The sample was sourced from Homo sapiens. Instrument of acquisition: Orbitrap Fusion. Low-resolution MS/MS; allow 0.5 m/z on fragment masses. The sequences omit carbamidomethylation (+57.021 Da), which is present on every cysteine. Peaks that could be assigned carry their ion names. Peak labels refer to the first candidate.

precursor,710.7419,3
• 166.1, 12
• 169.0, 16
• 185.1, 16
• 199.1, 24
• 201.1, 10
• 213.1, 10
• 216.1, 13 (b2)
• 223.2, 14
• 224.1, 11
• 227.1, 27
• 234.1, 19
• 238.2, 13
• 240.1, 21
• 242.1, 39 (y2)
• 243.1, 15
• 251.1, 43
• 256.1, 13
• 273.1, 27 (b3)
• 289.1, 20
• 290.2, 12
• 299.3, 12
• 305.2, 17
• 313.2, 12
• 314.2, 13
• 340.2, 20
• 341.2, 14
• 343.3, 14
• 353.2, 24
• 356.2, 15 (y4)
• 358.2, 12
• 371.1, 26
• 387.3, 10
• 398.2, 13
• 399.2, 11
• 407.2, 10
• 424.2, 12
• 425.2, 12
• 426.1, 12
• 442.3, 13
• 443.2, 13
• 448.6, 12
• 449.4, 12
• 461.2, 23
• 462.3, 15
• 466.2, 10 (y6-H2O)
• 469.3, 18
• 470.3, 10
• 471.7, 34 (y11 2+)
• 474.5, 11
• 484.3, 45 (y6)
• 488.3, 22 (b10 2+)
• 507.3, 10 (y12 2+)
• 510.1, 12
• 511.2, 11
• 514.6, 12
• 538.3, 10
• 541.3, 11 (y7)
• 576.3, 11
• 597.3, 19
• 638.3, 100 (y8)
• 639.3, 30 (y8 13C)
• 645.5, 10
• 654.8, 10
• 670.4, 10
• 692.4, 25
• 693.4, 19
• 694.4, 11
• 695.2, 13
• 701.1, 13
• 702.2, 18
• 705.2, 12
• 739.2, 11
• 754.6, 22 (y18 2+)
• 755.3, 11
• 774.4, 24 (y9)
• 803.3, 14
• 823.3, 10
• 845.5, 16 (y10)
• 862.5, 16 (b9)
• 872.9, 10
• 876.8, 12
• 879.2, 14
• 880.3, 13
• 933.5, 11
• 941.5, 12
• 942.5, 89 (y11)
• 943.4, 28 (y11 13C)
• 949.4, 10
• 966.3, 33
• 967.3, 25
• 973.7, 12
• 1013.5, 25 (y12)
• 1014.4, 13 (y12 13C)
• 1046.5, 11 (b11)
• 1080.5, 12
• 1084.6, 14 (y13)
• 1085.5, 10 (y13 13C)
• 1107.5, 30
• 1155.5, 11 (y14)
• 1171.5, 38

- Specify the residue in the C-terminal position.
  That is lysine (K).

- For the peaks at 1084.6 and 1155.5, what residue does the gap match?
  The difference is 70.9, which corresponds to alanine (A), residue mass 71.0.

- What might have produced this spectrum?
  {"TNGLTK[+8.0142]PAALAAAPAK[+8.0142]PGGAGGSK[+8.0142]": 0.99}

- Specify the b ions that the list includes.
  b2, b3, b9, b10 and b11.

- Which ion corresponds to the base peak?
  The signal at m/z 638.3 is annotated y8: the last 8 residues (PGGAGGSK), charge 1+.

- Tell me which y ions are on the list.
  y2, y4, y6, y7, y8, y9, y10, y11, y12, y13, y14 and y18.